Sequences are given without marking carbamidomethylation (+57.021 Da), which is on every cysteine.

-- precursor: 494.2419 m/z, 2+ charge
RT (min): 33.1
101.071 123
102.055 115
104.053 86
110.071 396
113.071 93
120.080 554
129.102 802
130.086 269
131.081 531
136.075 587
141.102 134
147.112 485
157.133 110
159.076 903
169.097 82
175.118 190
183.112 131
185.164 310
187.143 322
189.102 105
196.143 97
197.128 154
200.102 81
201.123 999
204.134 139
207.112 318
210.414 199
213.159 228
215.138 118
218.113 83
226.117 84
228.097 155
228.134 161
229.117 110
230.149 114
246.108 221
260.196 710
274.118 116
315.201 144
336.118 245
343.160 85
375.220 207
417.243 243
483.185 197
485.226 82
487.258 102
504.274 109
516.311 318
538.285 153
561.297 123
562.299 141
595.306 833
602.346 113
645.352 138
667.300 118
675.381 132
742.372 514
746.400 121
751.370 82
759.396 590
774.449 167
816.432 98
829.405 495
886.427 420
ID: TGSFGYDLK (confidence 0.99)
PTMs: none | Precursor mass error: -1.7 ppm | Explained intensity: 58% | Bonds covered: 8 of 8 | From protein: E3 ubiquitin-protein ligase TRIM71-like (LOC116301665, A0A6P8III9) | Residues: 449-457 | Order taken from the database: none
Fragment annotation:
Imm-F	120.080
y1-18	129.102
y1-17	130.086
a2	131.081
Imm-Y	136.075
y1	147.112
b2	159.076
int(DL-28)	201.123
a3	218.113
b3-18	228.097
int(DL)	229.117
b3	246.108
y2	260.196
int(GYD)	336.118
y3	375.220
int(FGYD)	483.185
y4	538.285
y5	595.306
y6	742.372
y7	829.405
y8	886.427

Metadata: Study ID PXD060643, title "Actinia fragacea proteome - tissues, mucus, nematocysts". Biological source: Actinia fragacea. The protein sample was treated with trypsin for digestion. The peptides were measured on Q Exactive HF.